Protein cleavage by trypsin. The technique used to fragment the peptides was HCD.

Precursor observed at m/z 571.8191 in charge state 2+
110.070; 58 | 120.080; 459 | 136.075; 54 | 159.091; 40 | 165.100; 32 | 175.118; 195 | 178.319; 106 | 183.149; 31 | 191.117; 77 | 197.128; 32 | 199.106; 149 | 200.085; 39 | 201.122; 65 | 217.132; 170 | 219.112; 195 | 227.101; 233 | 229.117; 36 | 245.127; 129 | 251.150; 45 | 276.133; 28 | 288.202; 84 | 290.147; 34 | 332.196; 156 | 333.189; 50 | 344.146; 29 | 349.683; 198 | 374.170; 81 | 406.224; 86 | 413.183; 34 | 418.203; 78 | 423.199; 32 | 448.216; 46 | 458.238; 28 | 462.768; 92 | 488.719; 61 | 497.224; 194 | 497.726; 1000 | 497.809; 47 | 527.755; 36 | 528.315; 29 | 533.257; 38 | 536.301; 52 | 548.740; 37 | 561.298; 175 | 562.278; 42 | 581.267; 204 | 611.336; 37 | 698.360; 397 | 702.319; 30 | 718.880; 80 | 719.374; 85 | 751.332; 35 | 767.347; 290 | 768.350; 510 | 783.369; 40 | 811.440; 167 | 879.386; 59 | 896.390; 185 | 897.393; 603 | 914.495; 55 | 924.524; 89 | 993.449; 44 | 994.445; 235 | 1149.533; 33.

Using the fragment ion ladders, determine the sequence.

From precursor m/z 571.8191 and charge 2+, the neutral mass comes to 1141.624 Da.

With water plus a proton (19.018) as the starting point, the y ladder from the C-terminus reads:
y1 175.118: +156.100 = R
y3 333.189: +158.071 = tentatively A + S, or G + T, order unknown
y4 448.216: +115.027 = D
y5 561.298: +113.082 = L/I
y6 698.360: +137.062 = H
y7 811.440: +113.080 = L/I
y8 924.524: +113.084 = L/I
End of the y ladder to MH+: 218.11 = tentatively A + F, order unknown

b ladder, starting at 1.007 for a proton, read from the N-terminus:
b2 219.112: +218.105 = tentatively A + F, order unknown
b3 332.196: +113.084 = L/I

These singly charged ions give only part of the sequence: <gap 218.105>LLHLD<gap 158.071>R. I and L are not distinguished.

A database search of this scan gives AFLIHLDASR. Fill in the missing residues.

AF accounts for the 218.105 gap (calc. 218.106).
AS accounts for the 158.071 gap (calc. 158.069).
The peptide's calculated mass is 1141.624 Da.

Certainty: 99%
Marked peaks:
110.070	imm H
120.080	imm F
175.118	y1
191.117	a2
219.112	b2
245.127	y2-NH3
332.196	b3
333.189	y3
349.683	y6²⁺
406.224	y7²⁺
448.216	y4
462.768	y8²⁺
536.301	y9²⁺
561.298	y5
698.360	y6
811.440	y7
924.524	y8